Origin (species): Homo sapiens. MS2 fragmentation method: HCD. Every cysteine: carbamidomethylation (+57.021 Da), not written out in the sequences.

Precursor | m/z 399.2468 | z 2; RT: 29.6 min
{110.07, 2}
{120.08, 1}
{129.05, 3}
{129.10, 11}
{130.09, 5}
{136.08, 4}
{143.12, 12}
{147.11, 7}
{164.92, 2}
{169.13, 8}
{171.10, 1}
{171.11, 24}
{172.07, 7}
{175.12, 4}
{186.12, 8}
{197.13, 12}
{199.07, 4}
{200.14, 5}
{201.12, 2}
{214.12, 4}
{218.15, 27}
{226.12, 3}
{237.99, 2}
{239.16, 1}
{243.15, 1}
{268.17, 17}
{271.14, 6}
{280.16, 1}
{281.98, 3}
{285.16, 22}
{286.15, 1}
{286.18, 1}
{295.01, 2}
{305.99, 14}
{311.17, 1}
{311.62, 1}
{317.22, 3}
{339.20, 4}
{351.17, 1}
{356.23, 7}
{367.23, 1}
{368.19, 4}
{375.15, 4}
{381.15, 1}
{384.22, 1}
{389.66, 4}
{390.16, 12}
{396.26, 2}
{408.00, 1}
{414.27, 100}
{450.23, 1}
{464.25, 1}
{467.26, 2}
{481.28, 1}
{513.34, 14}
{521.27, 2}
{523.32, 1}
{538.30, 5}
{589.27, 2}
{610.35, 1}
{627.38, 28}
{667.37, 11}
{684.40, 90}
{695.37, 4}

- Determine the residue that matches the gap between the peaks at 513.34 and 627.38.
  gap=114.04; residue=asparagine (N); residue mass=114.04

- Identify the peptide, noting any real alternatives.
  LGNVPVAK (confident, 99%)

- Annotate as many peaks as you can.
  129.10 y1-H2O
130.09 y1-NH3
143.12 a2
147.11 y1
169.13 internal VP-CO
171.11 b2
172.07 internal GN
186.12 internal NV-CO
197.13 internal VP
200.14 y2-H2O
201.12 y2-NH3
214.12 internal NV
218.15 y2
268.17 internal PVA
271.14 internal GNV
285.16 b3
311.17 internal NVP
317.22 y3
356.23 a4
367.23 internal VPVA
368.19 internal GNVP
384.22 b4
396.26 y4-H2O
414.27 y4
464.25 b5-NH3
481.28 b5
513.34 y5
610.35 y6-NH3
627.38 y6
667.37 y7-NH3
684.40 y7

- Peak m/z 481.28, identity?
  The ion at m/z 481.28 is b5, corresponding to the first 5 residues (LGNVP), charge 1+.

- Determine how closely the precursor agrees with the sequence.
  Theoretical m/z 399.2476; mass error -2.1 ppm.

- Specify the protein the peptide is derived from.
  Amyloid beta precursor protein binding family B member 1 (APBB1, O00213), residues 548 to 555.